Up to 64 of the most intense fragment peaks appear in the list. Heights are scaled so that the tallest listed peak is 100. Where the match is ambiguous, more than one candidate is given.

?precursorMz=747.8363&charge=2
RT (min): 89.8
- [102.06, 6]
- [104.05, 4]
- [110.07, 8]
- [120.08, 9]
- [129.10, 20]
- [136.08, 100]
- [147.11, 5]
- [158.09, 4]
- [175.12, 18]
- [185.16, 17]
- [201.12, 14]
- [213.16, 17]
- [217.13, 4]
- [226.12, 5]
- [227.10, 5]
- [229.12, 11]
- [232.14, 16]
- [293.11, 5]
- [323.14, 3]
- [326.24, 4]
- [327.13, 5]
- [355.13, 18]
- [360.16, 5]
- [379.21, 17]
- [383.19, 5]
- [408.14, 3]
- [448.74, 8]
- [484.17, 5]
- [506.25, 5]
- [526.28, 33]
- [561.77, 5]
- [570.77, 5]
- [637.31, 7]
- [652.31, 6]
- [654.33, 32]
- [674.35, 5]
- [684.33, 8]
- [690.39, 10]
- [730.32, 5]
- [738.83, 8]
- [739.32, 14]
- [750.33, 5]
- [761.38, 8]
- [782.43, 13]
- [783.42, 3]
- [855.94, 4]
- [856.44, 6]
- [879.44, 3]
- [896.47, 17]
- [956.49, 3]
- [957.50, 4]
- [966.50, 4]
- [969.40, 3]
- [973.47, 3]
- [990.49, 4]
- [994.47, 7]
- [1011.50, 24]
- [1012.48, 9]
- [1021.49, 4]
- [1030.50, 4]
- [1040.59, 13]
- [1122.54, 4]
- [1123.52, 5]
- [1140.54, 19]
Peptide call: (+27.99)-YYEDNKQFFGR, likely
Neutral mass: 1493.658 Da
Labelled peaks:
imm(E)	102.06
imm(F)	120.08
imm(Y)	136.08
y1-NH3	158.09
y1	175.12
y2	232.14
int YE	293.11
a2	327.13
b2	355.13
y3	379.21
int YED	408.14
y7++	448.74
b3	484.17
y8++	506.25
y4	526.28
y9-H2O++	561.77
y9++	570.77
y5-NH3	637.31
y10++	652.31
y5	654.33
precursor-H2O++	738.83
precursor-NH3++	739.32
y6	782.43
y7-NH3	879.44
y7	896.47
b7	969.40
y8-NH3	994.47
y8	1011.50
y9-H2O	1122.54
y9-NH3	1123.52
y9	1140.54

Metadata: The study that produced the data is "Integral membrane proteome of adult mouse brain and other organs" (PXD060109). The sample comes from Mus musculus. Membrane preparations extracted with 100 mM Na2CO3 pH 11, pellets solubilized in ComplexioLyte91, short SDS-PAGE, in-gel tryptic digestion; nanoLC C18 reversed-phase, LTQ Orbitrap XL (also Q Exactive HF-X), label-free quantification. Sample details: genotype: wild type; material: kidney; extract: integral membrane fraction (carbonate-extracted); time: adult. The protease here was trypsin.